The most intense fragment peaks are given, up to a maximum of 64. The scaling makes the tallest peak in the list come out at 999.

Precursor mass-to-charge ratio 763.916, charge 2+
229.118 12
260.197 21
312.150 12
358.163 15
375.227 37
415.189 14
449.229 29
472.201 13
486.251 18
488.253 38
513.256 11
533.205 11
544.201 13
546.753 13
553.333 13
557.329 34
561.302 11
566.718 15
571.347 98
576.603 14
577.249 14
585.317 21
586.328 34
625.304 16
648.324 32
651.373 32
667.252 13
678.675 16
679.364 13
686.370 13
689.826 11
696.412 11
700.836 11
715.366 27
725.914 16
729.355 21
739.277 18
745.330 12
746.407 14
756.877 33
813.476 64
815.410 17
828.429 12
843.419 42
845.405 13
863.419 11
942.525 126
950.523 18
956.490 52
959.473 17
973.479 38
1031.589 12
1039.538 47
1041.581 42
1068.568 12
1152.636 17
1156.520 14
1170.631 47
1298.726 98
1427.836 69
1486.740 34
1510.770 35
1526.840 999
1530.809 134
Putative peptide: VEKEVEEIPVDIK, 99%
Intensity explained: 63%
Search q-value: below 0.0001
Peak assignments:
mz,ion
229.118,b2+
260.197,y2+
358.163,int EVE
375.227,y3+
486.251,b4+
553.333,y5-H2O+
557.329,a5+
571.347,y5+
585.317,b5+
813.476,y7+
843.419,b7+
942.525,y8+
956.490,b8+
1041.581,y9+
1152.636,b10+
1170.631,y10+
1298.726,y11+
1526.840,precursor+

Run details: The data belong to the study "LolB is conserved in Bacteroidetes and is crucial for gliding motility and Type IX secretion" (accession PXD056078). Taxonomy: Flavobacterium johnsoniae. Proteins were subjected to digestion with trypsin. MS/MS acquired on timsTOF Pro.